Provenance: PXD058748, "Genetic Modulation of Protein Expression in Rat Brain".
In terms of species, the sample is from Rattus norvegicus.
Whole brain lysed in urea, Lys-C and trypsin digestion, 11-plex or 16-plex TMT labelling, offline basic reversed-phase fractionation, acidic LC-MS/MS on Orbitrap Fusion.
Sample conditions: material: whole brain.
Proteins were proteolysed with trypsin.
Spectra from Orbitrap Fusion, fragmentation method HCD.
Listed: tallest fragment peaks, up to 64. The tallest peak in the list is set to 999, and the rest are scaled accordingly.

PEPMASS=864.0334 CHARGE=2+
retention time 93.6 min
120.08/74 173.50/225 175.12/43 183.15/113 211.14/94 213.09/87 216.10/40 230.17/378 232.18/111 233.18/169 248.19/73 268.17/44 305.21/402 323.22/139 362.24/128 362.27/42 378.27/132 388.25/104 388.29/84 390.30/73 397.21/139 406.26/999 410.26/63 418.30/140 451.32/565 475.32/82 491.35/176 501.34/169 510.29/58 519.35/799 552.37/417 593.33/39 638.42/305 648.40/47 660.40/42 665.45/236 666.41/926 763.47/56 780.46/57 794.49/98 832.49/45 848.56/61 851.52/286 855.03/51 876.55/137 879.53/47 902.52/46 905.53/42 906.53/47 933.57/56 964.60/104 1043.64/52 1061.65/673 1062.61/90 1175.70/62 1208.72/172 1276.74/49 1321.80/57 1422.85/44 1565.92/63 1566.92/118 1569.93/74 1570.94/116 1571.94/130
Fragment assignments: 451.32 y1, 552.37 y2, 665.45 y3, 794.49 y4, 851.52 y5, 964.60 y6, 1061.65 y7, 1208.72 y8, 1321.80 y9, 406.26 b1, 519.35 b2, 666.41 b3, 763.47 b4, 876.55 b5, 933.57 b6, 1062.61 b7, 1175.70 b8, 1276.74 b9, 1043.64 y7-H2O, 501.34 b2-H2O, 648.40 b3-H2O, 378.27 a1, 491.35 a2, 638.42 a3, 848.56 a5, 855.03 precursor-H2O^2, 183.15 int. PL-CO, 211.14 int. PL, 268.17 int. PLG, 397.21 int. PLGE, 510.29 int. PLGEL, 120.08 immonium F, 305.21 tag ion
Proposed peptide: (tmtpro)-TIFPLGELTK(tmtpro)
ID confidence: 99%
Modified residues: a TMTpro tag on the N-terminus and a TMTpro tag on K10 | Molecular formula: C69[13C]14H137N13[15N]4O21 | Calculated monoisotopic mass: 1726.0526 Da | Precursor mass error: -0.2 ppm | Share of listed intensity explained: 73% | Cleavages seen: 9 of 9 | From protein: Mitochondrial tRNA-specific 2-thiouridylase 1 (Trmu, B1WC37) | Residues: 188-197